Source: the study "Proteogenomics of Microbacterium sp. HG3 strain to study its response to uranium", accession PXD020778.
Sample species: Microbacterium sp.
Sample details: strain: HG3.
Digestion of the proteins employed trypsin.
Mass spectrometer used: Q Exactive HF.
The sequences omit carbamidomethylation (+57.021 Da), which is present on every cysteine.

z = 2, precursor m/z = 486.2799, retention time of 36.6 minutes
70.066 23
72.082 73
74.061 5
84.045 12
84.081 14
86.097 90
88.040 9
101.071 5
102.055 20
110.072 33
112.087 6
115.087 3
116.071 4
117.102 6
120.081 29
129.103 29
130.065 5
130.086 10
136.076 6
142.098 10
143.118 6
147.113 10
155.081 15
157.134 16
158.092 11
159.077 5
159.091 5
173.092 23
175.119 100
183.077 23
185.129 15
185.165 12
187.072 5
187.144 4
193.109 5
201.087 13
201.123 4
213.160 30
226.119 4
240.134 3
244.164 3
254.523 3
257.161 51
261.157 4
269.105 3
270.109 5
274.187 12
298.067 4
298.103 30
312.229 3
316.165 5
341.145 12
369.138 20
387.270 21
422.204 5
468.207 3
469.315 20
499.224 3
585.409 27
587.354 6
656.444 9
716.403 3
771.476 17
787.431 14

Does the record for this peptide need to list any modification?
Modifications to report: none.

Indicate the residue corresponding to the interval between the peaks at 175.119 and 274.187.
The gap comes to 99.068. The residue that fits is valine (V), residue mass 99.068.

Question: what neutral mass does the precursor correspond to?
970.545 Da, calculated as (m/z − 1.00728) × 2.

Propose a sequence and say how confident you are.
EADAVVLVR
Confidence in the match: very strong, 99%

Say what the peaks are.
y1 175.119, y2 274.187, y3 387.270, y5 585.409, y6 656.444, y7 771.476, b2 201.087, y1-NH3 158.092, y2-NH3 257.161, y4-NH3 469.315, b2-H2O 183.077, b3-H2O 298.103, b4-H2O 369.138, b5-H2O 468.207, a1 102.055, a2 173.092, int. AD-CO 159.077, int. VL-CO 185.165, int. AD 187.072, int. VL 213.160, int. VVL 312.229, imm V 72.082, imm E-H2O 84.045, imm L/I 86.097, imm D 88.040, imm R-NH3 112.087